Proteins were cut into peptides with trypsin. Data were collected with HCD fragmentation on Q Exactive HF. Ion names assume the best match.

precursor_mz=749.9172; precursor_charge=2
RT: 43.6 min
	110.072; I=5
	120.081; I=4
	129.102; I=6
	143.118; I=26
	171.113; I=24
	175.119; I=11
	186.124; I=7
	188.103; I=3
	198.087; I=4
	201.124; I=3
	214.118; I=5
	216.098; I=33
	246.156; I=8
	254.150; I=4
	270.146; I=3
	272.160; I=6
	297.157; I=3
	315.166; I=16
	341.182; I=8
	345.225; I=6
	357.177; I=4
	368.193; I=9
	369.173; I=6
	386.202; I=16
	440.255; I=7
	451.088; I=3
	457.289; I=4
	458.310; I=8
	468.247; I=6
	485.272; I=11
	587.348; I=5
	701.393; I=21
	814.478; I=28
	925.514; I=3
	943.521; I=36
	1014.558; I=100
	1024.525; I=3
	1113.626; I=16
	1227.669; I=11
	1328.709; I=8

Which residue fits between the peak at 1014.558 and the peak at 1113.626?
A difference of 99.068 is observed; it matches valine (V), residue mass 99.068.

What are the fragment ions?
175.119 is y1 +R, 246.156 is y2 +A, 345.225 is y3 +V, 458.310 is y4 +L, 587.348 is y5 +E, 701.393 is y6 +N, 814.478 is y7 +L, 943.521 is y8 +E, 1014.558 is y9 +A, 1113.626 is y10 +V, 1227.669 is y11 +N, 1328.709 is y12 +T, 171.113 is b2 +AV, 272.160 is b3 +T, 386.202 is b4 +N, 485.272 is b5 +V, 925.514 is y8-H2O, 254.150 is b3-H2O, 368.193 is b4-H2O, 369.173 is b4-NH3, 468.247 is b5-NH3, 143.118 is a2, 186.124 is internal NV-CO, 188.103 is internal TN-CO, 198.087 is internal TN-H2O, 201.124 is internal VT, 214.118 is internal NV, 216.098 is internal TN, 297.157 is internal VTN-H2O, 315.166 is internal VTN, 357.177 is internal ELN

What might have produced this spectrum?
AVTNVAELNELVAR
How sure: 99%

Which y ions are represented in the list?
y1, y2, y3, y4, y5, y6, y7, y8, y9, y10, y11 and y12.

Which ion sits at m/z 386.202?
You are looking at b4 at m/z 386.202, which corresponds to the first 4 residues (AVTN), charge 1+.